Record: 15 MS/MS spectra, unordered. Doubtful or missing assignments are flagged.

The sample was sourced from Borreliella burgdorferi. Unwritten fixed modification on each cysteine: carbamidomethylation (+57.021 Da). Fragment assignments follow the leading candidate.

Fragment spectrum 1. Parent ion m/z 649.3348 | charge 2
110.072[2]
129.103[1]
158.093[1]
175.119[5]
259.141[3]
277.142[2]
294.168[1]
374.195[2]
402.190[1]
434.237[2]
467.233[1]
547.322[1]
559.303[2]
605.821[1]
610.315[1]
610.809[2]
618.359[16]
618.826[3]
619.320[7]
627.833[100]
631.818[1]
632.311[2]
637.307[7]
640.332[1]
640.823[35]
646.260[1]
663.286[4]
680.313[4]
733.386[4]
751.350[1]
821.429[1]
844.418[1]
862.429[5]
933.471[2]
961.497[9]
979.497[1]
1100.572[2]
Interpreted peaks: 175.119 y1 | 434.237 y4 | 547.322 y5 | 618.359 y6 | 733.386 y7 | 862.429 y8 | 961.497 y9 | 559.303 y10++ | 158.093 y1-NH3 | 259.141 y2-NH3 | 844.418 y8-H2O | 1100.572 y10-NH3 | 110.072 immonium H
Plausible peptides:
1) [Acetyl]-HRVEDALSATR with an M+1 precursor (confidence 99%)
Mods: acetylation on the N-terminus
Chemical formula: C53H89N19O19
Cleavages seen: 8 of 10
Residues the ladder does not order: S8-T10

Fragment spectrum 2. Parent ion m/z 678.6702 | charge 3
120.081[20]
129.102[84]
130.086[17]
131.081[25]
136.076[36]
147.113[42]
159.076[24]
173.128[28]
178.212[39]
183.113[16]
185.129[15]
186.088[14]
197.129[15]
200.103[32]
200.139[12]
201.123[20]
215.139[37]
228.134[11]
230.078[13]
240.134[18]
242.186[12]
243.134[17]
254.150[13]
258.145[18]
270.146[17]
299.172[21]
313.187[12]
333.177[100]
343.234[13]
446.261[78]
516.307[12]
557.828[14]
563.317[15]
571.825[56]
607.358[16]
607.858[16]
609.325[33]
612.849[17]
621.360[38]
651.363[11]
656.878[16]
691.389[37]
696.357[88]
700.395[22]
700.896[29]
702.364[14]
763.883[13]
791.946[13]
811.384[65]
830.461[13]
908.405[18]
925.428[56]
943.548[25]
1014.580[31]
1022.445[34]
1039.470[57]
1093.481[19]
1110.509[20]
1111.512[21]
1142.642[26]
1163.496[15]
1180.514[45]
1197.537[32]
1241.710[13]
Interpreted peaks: 147.113 y1 | 333.177 y3 | 446.261 y4 | 609.325 y5 | 696.357 y6 | 811.384 y7 | 925.428 y8 | 1039.470 y9 | 1110.509 y10 | 1197.537 y11 | 129.102 y1-H2O | 130.086 y1-NH3 | 258.145 y2-H2O | 908.405 y8-NH3 | 1022.445 y9-NH3 | 1093.481 y10-NH3 | 1180.514 y11-NH3 | 131.081 internal AS-CO | 159.076 internal AS | 173.128 internal SI-CO | 183.113 internal SI-H2O | 185.129 internal IA | 186.088 internal AN | 200.103 internal AQ | 200.139 internal QV-CO | 201.123 internal SI | 228.134 internal QV | 230.078 internal ND | 299.172 internal AQV | 313.187 internal IAQ | 136.076 immonium Y | 1111.512 y10 isotope
Plausible peptides:
1) [Acetyl]-E[Glu->pyro-Glu]IAQVASISANNDSYIGEK with an M+1 precursor (confidence 99%)
Mods: acetylation on the N-terminus and cyclisation to pyroglutamate on E1
Chemical formula: C87H137N23O33
Cleavages seen: 10 of 18
Residues the ladder does not order: E1-I8, G17-E18

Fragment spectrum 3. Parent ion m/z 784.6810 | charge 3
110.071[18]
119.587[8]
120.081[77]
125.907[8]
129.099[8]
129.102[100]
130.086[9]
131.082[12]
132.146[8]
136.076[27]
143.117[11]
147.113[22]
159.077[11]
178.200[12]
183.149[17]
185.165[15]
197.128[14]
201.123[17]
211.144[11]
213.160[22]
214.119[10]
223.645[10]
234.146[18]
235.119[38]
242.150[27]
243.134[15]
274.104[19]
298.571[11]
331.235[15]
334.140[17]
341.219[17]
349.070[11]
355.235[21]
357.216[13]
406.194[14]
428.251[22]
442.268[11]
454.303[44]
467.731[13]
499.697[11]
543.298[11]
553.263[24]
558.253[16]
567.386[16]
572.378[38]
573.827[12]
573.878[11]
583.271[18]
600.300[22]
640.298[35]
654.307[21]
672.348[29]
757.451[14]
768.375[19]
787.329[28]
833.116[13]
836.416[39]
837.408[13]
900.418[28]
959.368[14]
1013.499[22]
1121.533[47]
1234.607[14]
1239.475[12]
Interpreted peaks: 147.113 y1 | 234.146 y2 | 406.194 y4 | 553.263 y5 | 640.298 y6 | 787.329 y7 | 900.418 y8 | 1013.499 y9 | 159.077 b2 | 274.104 b3 | 1239.475 b11 | 129.102 y1-H2O | 130.086 y1-NH3 | 836.416 y8-CH4SO | 959.368 b9-H2O | 131.082 a2 | 120.081 immonium F | 837.408 y8-CH4SO isotope
Plausible peptides:
1) SADSEEQTEFDVILM[Oxidation]SFGDSK with an M+1 precursor (confidence 99%)
Mods: oxidation on M15
Chemical formula: C99H151N23O41S
Cleavages seen: 11 of 20
Residues the ladder does not order: S1-A2, S4-D11, G18-D19

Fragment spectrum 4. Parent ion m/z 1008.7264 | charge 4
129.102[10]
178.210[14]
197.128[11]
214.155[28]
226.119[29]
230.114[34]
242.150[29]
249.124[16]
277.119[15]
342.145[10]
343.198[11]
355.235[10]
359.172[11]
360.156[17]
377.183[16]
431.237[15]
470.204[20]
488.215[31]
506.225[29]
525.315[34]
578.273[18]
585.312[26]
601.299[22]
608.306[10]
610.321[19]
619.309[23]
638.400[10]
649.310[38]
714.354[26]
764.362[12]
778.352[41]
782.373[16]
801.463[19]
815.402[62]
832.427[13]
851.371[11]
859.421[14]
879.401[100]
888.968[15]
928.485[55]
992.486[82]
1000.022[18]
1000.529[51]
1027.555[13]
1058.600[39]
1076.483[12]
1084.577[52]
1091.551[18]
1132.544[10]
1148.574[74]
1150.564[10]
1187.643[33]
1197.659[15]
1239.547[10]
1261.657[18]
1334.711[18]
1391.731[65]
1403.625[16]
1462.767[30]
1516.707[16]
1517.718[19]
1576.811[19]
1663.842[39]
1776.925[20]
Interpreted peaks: no ion series assigned
Plausible peptides: not identified

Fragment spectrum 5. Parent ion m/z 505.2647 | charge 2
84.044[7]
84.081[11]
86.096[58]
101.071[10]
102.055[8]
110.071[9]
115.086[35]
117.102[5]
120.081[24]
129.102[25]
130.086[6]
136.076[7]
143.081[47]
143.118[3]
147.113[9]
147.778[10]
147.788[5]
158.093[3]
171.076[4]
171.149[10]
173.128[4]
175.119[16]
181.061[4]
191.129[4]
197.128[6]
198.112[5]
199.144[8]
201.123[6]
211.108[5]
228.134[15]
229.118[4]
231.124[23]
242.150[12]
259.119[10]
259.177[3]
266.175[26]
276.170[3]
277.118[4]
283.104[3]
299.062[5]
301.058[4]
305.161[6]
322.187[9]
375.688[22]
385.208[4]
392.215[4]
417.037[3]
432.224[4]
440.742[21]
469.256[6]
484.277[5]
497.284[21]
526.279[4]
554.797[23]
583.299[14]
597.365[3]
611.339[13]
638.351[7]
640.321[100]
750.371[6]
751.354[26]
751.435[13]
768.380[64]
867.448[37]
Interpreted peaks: 175.119 y1 | 322.187 y2 | 469.256 y3 | 526.279 y4 | 583.299 y5 | 640.321 y6 | 768.380 y7 | 867.448 y8 | 158.093 y1-NH3 | 305.161 y2-NH3 | 751.354 y7-NH3 | 84.044 immonium Q-NH3 | 101.071 immonium Q | 120.081 immonium F
Plausible peptides:
1) [Acetyl]-VVQGGGFFR with an M+1 precursor (confidence 90%)
Mods: acetylation on the N-terminus
Chemical formula: C47H69N13O12
Cleavages seen: 8 of 8
Residues the ladder does not order: none

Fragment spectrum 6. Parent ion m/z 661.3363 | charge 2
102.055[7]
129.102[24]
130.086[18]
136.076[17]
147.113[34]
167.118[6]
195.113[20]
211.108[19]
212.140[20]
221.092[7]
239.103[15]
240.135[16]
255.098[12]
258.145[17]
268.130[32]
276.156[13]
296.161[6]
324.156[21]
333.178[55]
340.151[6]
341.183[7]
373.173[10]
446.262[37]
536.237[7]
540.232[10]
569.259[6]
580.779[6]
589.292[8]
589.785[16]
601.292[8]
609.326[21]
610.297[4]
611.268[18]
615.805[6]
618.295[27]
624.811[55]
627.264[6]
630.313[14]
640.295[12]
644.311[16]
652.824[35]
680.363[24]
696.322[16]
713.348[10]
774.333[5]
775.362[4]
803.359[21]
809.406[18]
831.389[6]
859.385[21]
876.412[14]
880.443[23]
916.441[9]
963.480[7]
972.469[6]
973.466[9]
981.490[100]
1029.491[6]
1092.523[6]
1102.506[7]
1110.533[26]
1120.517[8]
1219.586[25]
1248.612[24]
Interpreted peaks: no ion series assigned
Plausible peptides: unassigned

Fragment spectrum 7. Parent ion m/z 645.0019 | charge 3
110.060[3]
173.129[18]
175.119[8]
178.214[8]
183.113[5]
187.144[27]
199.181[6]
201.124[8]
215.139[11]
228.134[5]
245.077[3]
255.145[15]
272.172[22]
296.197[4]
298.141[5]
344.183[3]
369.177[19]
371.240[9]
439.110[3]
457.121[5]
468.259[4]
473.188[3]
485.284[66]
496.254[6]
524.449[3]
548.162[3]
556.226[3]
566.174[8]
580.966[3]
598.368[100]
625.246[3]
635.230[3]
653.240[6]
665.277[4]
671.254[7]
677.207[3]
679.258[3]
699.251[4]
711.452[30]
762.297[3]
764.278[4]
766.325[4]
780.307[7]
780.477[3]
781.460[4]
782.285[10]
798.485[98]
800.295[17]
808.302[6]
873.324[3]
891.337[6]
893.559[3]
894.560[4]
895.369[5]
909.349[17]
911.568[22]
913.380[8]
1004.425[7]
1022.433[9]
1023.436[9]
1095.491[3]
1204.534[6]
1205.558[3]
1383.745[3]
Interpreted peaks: no ion series assigned
Plausible peptides: not identified

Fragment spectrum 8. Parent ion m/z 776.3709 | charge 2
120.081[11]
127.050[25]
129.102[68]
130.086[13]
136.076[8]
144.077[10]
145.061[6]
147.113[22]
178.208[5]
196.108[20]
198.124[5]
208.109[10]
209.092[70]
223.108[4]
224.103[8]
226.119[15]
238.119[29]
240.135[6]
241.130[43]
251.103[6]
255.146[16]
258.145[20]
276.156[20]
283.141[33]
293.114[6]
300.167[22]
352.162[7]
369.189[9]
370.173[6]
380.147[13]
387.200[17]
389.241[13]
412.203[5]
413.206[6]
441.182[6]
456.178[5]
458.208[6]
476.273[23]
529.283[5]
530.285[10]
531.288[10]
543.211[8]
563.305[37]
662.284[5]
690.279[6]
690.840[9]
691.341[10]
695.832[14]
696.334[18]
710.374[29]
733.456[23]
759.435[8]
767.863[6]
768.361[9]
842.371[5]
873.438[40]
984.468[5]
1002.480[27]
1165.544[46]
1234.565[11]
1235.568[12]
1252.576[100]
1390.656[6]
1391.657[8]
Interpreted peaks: no ion series assigned
Plausible peptides: none found

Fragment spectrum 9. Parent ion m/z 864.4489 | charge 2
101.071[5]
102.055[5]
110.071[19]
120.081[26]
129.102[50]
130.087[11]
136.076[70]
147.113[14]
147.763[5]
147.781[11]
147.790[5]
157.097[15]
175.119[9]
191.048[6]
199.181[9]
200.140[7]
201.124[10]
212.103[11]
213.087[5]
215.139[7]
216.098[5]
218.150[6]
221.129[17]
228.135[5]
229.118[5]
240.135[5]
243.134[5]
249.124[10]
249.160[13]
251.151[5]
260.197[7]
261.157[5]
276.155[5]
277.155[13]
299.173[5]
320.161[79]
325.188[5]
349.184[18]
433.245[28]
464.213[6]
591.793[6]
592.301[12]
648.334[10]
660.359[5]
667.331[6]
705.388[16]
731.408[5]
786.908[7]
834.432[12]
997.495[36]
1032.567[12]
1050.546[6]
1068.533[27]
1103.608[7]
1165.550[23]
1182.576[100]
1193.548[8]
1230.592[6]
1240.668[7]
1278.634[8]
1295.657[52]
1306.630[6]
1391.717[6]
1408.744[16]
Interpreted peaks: 175.119 y1 | 349.184 y3 | 464.213 y4 | 592.301 y5 | 705.388 y6 | 834.432 y7 | 997.495 y8 | 1068.533 y9 | 1182.576 y10 | 591.793 y10++ | 1295.657 y11 | 648.334 y11++ | 1408.744 y12 | 1165.550 y10-NH3 | 1278.634 y11-NH3 | 1391.717 y12-NH3 | 200.140 internal IN-CO | 215.139 internal EI-CO | 228.135 internal IN | 243.134 internal EI | 249.160 internal YL-CO | 277.155 internal YL | 299.173 internal INA | 102.055 immonium E | 136.076 immonium Y
Plausible peptides:
1) [Acetyl]-LYLINAYEIKDSSR with an M+1 precursor (confidence 90%)
Mods: acetylation on the N-terminus
Chemical formula: C78H123N19O25
Cleavages seen: 11 of 13
Residues the ladder does not order: L1-Y2

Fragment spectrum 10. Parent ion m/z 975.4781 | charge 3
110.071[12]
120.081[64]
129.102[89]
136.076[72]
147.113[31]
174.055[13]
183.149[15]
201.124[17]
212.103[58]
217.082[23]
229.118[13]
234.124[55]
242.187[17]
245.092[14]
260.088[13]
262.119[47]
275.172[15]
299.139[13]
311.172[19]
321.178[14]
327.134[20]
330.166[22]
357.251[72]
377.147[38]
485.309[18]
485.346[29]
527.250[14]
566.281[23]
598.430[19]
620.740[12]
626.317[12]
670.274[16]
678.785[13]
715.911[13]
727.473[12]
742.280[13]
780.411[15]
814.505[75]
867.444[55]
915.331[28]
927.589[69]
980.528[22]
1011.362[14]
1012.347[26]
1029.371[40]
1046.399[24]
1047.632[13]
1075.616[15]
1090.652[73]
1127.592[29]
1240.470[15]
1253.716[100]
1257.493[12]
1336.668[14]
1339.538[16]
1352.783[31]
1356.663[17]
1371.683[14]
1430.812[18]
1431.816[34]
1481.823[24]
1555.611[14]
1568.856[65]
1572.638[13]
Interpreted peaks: 147.113 y1 | 357.251 y3 | 485.346 y4 | 598.430 y5 | 727.473 y6 | 814.505 y7 | 927.589 y8 | 1090.652 y9 | 1253.716 y10 | 1352.783 y11 | 1481.823 y12 | 1568.856 y13 | 129.102 y1-H2O | 242.187 y2-H2O | 201.124 internal LS | 212.103 internal PN | 217.082 internal SE | 229.118 internal EV | 299.139 internal YY-CO | 311.172 internal PNV | 327.134 internal YY | 330.166 internal LSE | 527.250 internal YYLS | 626.317 internal PNVSEV | 136.076 immonium Y
Plausible peptides:
1) [Acetyl]-N[Deamidated]DKWTGWN[Deamidated]PNVSEVYYLSELKPIK (confidence 65%)
2) [Acetyl]-N[Deamidated]DKWTGWNPN[Deamidated]VSEVYYLSELKPIK (confidence 15%)
3) [Acetyl]-NDKWTGWN[Deamidated]PN[Deamidated]VSEVYYLSELKPIK (confidence 10%)
These differ only in where the modification sits.

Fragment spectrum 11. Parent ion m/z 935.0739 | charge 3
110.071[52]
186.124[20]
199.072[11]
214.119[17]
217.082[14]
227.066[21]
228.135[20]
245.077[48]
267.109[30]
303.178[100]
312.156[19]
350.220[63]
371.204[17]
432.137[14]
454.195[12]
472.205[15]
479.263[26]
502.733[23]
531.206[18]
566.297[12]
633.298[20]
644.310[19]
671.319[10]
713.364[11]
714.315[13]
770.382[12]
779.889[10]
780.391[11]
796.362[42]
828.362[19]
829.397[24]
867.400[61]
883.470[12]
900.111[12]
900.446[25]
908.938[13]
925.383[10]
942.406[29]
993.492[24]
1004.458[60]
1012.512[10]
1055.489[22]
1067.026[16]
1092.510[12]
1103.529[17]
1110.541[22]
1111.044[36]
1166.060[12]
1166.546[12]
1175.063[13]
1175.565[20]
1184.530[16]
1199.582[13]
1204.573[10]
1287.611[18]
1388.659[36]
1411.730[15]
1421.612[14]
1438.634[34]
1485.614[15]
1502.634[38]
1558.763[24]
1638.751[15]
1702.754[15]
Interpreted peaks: no ion series assigned
Plausible peptides: no peptide assigned

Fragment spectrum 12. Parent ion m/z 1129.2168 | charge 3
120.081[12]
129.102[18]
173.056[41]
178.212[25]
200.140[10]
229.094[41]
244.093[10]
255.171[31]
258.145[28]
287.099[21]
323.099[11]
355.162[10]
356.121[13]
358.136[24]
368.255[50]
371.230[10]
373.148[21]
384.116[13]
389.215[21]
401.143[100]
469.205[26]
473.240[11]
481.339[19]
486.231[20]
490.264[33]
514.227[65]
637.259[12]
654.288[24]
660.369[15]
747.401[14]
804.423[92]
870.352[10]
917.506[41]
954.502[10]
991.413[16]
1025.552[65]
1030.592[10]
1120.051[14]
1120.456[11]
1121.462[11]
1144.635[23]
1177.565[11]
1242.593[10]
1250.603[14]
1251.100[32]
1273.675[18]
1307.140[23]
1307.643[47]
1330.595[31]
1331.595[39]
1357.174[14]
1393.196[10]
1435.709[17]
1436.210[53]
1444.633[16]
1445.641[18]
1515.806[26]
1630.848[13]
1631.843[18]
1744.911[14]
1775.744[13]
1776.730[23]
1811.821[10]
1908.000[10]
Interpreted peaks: no ion series assigned
Plausible peptides: no reliable match

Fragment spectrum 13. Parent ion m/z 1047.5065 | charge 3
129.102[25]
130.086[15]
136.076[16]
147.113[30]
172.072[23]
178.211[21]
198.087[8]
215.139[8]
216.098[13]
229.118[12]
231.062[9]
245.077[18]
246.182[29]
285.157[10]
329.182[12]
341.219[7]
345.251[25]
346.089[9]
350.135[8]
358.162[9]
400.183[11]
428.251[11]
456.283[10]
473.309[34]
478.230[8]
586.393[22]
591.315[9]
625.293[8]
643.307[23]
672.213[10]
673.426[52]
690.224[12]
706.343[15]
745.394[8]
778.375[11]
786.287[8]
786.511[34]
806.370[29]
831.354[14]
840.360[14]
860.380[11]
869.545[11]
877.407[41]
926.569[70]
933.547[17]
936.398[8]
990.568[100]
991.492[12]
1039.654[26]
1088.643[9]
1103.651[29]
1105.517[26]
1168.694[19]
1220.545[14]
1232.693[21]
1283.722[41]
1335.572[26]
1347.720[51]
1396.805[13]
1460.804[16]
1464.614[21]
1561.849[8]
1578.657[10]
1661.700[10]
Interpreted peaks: 147.113 y1 | 246.182 y2 | 345.251 y3 | 473.309 y4 | 586.393 y5 | 673.426 y6 | 786.511 y7 | 933.547 y8 | 990.568 y9 | 1103.651 y10 | 1232.693 y11 | 1347.720 y12 | 1460.804 y13 | 1561.849 y14 | 172.072 b2 | 285.157 b3 | 400.183 b4 | 643.307 b6 | 806.370 b7 | 877.407 b8 | 1105.517 b10 | 1220.545 b11 | 1335.572 b12 | 1464.614 b13 | 1578.657 b14 | 840.360 b15++ | 129.102 y1-H2O | 130.086 y1-NH3 | 456.283 y4-NH3 | 869.545 y8-CH4SO | 926.569 y9-CH4SO | 1039.654 y10-CH4SO | 1168.694 y11-CH4SO | 1283.722 y12-CH4SO | 1396.805 y13-CH4SO | 625.293 b6-H2O | 860.380 b8-NH3 | 1661.700 b15-H2O | 831.354 b15-H2O++ | 778.375 a7 | 198.087 internal NT-H2O | 215.139 internal TL | 216.098 internal NT | 229.118 internal LD | 231.062 internal DD | 245.077 internal DE | 329.182 internal NTL | 341.219 internal LQV | 346.089 internal DDD | 350.135 internal DYA | 358.162 internal LDE | 428.251 internal SLQV | 478.230 internal KDYA | 136.076 immonium Y
Plausible peptides:
1) GNLDKDYALDDDENTLDELGM[Oxidation]LSLQVVK with an M+1 precursor (confidence 99%)
Mods: oxidation on M21
Chemical formula: C133H215N33O52S
Cleavages seen: 24 of 27
Residues the ladder does not order: G1-N2, K5-D6, L9-D10

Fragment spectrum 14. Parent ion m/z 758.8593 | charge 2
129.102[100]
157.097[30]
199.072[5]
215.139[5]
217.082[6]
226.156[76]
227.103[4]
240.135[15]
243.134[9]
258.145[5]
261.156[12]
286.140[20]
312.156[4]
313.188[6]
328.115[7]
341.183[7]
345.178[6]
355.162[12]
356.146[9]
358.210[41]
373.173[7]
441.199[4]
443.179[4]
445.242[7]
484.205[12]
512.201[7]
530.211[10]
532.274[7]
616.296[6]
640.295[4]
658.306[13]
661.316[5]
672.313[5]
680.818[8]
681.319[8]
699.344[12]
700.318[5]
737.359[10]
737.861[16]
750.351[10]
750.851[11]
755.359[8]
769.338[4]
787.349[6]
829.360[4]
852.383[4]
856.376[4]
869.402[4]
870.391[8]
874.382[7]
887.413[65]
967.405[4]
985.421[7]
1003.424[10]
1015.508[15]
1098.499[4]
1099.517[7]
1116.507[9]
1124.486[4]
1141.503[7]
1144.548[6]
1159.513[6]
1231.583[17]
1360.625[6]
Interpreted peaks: 261.156 y2 | 358.210 y3 | 445.242 y4 | 532.274 y5 | 661.316 y6 | 887.413 y8 | 1015.508 y9 | 1144.548 y10 | 1231.583 y11 | 616.296 y11++ | 1360.625 y12 | 680.818 y12++ | 341.183 y3-NH3 | 869.402 y8-H2O | 870.391 y8-NH3 | 313.188 internal SPK | 345.178 internal SEK | 356.146 internal PEE | 443.179 internal PEES | 530.211 internal PEESS | 681.319 y12++ isotope
Plausible peptides:
1) [Acetyl]-IESEKPEESSPKN with an M+1 precursor (confidence 90%)
Mods: acetylation on the N-terminus
Chemical formula: C63H102N16O27
Cleavages seen: 10 of 12
Residues the ladder does not order: P6-E7, K12-N13

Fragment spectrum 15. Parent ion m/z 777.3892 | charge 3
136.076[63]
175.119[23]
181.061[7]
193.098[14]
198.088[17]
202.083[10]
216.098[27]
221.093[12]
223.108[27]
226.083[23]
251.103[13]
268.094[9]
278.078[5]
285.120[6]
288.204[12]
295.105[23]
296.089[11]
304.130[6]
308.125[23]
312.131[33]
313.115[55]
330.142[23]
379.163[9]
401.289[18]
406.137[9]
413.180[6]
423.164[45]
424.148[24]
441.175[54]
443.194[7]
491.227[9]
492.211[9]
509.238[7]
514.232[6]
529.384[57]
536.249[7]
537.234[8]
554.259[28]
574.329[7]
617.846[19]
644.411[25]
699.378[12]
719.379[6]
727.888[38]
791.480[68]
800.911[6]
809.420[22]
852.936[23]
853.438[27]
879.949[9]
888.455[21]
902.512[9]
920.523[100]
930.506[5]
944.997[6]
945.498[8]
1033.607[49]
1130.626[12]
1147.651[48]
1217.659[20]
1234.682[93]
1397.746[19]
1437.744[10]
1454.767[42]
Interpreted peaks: 175.119 y1 | 288.204 y2 | 401.289 y3 | 529.384 y4 | 644.411 y5 | 791.480 y6 | 920.523 y7 | 1033.607 y8 | 1147.651 y9 | 574.329 y9++ | 1234.682 y10 | 617.846 y10++ | 1397.746 y11 | 699.378 y11++ | 1454.767 y12 | 727.888 y12++ | 809.420 y13++ | 852.936 y14++ | 888.455 y15++ | 944.997 y16++ | 226.083 b2 | 313.115 b3 | 441.175 b4 | 554.259 b5 | 902.512 y7-H2O | 1130.626 y9-NH3 | 1217.659 y10-NH3 | 1437.744 y12-NH3 | 719.379 y12-NH3++ | 800.911 y13-NH3++ | 879.949 y15-NH3++ | 295.105 b3-H2O | 296.089 b3-NH3 | 423.164 b4-H2O | 424.148 b4-NH3 | 536.249 b5-H2O | 537.234 b5-NH3 | 198.088 a2 | 285.120 a3 | 413.180 a4 | 193.098 internal YG-CO | 202.083 internal NS | 216.098 internal SQ | 221.093 internal YG | 223.108 internal SY-CO | 251.103 internal SY | 308.125 internal SYG | 312.131 internal NSQ-H2O | 330.142 internal NSQ | 379.163 internal ASYG | 136.076 immonium Y | 853.438 y14++ isotope | 945.498 y16++ isotope
Plausible peptides:
1) [Glu->pyro-Glu]-ENSQLASYGYSNLEFDKLIR with an M+1 precursor (confidence 99%)
Mods: cyclisation to pyroglutamate on the N-terminus
Chemical formula: C104H157N27O34
Cleavages seen: 18 of 19
Residues the ladder does not order: E1-N2